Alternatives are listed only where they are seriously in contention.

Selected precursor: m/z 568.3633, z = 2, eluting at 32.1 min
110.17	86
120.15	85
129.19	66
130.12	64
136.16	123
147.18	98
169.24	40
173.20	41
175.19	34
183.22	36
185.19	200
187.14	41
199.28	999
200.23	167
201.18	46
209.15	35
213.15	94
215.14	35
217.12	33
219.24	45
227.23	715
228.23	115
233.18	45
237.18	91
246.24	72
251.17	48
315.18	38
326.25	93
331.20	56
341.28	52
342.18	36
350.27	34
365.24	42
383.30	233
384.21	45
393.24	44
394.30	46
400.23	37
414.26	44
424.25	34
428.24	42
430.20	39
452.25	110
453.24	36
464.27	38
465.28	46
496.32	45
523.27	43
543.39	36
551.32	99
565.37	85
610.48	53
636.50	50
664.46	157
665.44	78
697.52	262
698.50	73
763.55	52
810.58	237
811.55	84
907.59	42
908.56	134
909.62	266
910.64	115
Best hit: LLVLSNIHVK
Chance of being right: 0.99
Mods: none
Calculated mass: 1134.7125 Da
Error: -0.4 ppm
Bonds covered: 8 of 9
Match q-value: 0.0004
From protein: Hexamerin 70b (Hex70b, Q6J4Q1)
Location: 658-667
Organism: Apis mellifera
Precursor neutral mass: 1134.712 Da
Order not shown by the fragments: none
Peak annotations: 147.18 is y1 | 246.24 is y2 | 383.30 is y3 | 496.32 is y4 | 610.48 is y5 | 697.52 is y6 | 810.58 is y7 | 909.62 is y8 | 227.23 is b2 | 326.25 is b3 | 129.19 is y1-H2O | 365.24 is y3-H2O | 209.15 is b2-H2O | 199.28 is a2 | 110.17 is immonium H | 384.21 is y3+i | 698.50 is y6+i | 811.55 is y7+i | 910.64 is y8+i

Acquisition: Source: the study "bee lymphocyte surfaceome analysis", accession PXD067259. The sample was obtained from Apis mellifera. Recorded for this sample: material: hemocytes; extract: cell-surface tryptic shaving peptides. Cleavage enzyme: trypsin. Precursors were fragmented using HCD; instrument: Orbitrap Exploris 240. MS2 resolution: low (0.5 m/z tolerance).